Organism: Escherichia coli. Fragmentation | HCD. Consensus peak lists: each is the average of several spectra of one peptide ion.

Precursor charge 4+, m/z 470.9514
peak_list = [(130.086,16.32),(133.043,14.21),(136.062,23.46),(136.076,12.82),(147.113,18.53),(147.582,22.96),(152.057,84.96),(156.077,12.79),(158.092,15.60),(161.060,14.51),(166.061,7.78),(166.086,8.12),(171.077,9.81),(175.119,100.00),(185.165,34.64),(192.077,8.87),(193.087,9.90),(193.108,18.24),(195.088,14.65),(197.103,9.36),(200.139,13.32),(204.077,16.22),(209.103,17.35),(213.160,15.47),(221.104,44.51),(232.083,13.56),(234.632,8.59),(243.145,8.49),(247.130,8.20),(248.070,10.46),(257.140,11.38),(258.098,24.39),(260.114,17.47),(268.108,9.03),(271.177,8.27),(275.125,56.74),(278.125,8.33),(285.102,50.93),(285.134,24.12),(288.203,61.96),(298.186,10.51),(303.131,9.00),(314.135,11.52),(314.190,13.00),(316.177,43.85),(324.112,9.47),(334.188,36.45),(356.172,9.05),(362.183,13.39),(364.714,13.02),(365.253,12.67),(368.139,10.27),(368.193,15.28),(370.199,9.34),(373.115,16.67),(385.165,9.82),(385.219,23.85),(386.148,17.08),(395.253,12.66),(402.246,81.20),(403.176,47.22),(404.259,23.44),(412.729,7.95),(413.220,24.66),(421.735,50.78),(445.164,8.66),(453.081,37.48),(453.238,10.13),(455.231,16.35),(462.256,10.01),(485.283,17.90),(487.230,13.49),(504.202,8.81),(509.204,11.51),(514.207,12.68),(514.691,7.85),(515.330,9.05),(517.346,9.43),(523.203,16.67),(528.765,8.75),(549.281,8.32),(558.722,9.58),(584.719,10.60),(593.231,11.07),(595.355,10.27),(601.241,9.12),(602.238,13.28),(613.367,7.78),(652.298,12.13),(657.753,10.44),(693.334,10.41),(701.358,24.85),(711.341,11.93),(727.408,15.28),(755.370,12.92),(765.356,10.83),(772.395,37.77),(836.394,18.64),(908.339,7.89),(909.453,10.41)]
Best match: HM(ox)TQSC(cam)FHASEM(ox)NLR 0.99
Modifications: oxidation on M2, carbamidomethylation on C6 and oxidation on M12; Molecular formula: C75H117N25O26S3; Theoretical neutral mass: 1879.7764 Da; Explained intensity: 37%; Backbone bonds with an ion: 12 of 14; Order taken from the database: H1-M2, C6-F7
Matched peaks:
133.043 Imm-C(cam)
158.092 y1-NH3
175.119 y1
221.104 b2-CH4SO
271.177 y2-NH3
285.102 b2
288.203 y2
356.172 internal FHA
368.139 b3-H2O
385.219 y3-NH3
386.148 b3
402.246 y3
445.164 internal C(cam)FH
455.231 y8-CH4SO²⁺
485.283 y4-CH4SO
487.230 y8²⁺
514.207 b4
514.691 b8-NH3²⁺
523.203 b8²⁺
549.281 y4
558.722 b9²⁺
593.231 b10-H2O²⁺
601.241 b5
602.238 b10²⁺
657.753 b11-H2O²⁺
701.358 y6-CH4SO
765.356 y6
772.395 y7-CH4SO
836.394 y7
908.339 b7
909.453 y8-CH4SO